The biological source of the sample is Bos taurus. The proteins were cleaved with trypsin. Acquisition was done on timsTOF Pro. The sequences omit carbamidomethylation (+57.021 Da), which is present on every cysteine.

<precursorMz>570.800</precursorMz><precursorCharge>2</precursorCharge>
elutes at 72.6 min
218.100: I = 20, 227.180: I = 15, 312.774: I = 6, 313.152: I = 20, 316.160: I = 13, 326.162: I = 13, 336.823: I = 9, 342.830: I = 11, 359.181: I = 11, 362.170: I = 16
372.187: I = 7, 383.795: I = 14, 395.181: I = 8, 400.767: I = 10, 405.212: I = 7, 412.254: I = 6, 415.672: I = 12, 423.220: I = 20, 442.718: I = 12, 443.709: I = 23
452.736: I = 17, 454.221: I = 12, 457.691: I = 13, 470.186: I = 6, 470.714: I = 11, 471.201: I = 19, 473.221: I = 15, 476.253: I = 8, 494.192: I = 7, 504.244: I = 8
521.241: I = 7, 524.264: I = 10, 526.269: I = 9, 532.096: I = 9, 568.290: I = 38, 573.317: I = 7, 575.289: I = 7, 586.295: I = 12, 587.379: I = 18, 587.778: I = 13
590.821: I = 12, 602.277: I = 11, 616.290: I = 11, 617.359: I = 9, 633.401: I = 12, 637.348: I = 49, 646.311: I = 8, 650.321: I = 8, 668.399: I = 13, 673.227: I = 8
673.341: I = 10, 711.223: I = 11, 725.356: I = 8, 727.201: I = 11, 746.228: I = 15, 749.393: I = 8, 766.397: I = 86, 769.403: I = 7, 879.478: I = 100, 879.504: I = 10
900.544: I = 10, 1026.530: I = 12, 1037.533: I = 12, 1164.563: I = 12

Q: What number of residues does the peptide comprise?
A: Residues: 9.

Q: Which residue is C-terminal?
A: Residue: lysine (K).

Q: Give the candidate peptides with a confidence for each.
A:
- NFLELTEFK | very strong

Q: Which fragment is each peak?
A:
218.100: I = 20 ?, 227.180: I = 15 ?, 312.774: I = 6 ?, 313.152: I = 20 ?, 316.160: I = 13 ?, 326.162: I = 13 ?, 336.823: I = 9 ?, 342.830: I = 11 ?, 359.181: I = 11 ?, 362.170: I = 16 ?
372.187: I = 7 ?, 383.795: I = 14 ?, 395.181: I = 8 ?, 400.767: I = 10 ?, 405.212: I = 7 y3-H2O, 412.254: I = 6 ?, 415.672: I = 12 ?, 423.220: I = 20 y3, 442.718: I = 12 ?, 443.709: I = 23 ?
452.736: I = 17 ?, 454.221: I = 12 ?, 457.691: I = 13 ?, 470.186: I = 6 ?, 470.714: I = 11 ?, 471.201: I = 19 ?, 473.221: I = 15 int(ELTE), 476.253: I = 8 ?, 494.192: I = 7 ?, 504.244: I = 8 b4
521.241: I = 7 ?, 524.264: I = 10 y4, 526.269: I = 9 ?, 532.096: I = 9 ?, 568.290: I = 38 ?, 573.317: I = 7 ?, 575.289: I = 7 ?, 586.295: I = 12 ?, 587.379: I = 18 ?, 587.778: I = 13 ?
590.821: I = 12 ?, 602.277: I = 11 ?, 616.290: I = 11 ?, 617.359: I = 9 ?, 633.401: I = 12 ?, 637.348: I = 49 y5, 646.311: I = 8 ?, 650.321: I = 8 ?, 668.399: I = 13 ?, 673.227: I = 8 ?
673.341: I = 10 ?, 711.223: I = 11 ?, 725.356: I = 8 ?, 727.201: I = 11 ?, 746.228: I = 15 ?, 749.393: I = 8 ?, 766.397: I = 86 y6, 769.403: I = 7 ?, 879.478: I = 100 y7, 879.504: I = 10 ?
900.544: I = 10 ?, 1026.530: I = 12 y8, 1037.533: I = 12 ?, 1164.563: I = 12 ?

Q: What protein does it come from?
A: V-type proton ATPase subunit a (ATP6V0A4, E1BGJ7), residues 120 to 128.

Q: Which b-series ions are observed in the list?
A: b4.

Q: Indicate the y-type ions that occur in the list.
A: y3, y4, y5, y6, y7 and y8.

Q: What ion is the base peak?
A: Assignment for m/z 879.478: y7, i.e. the last 7 residues (LELTEFK), charge 1+.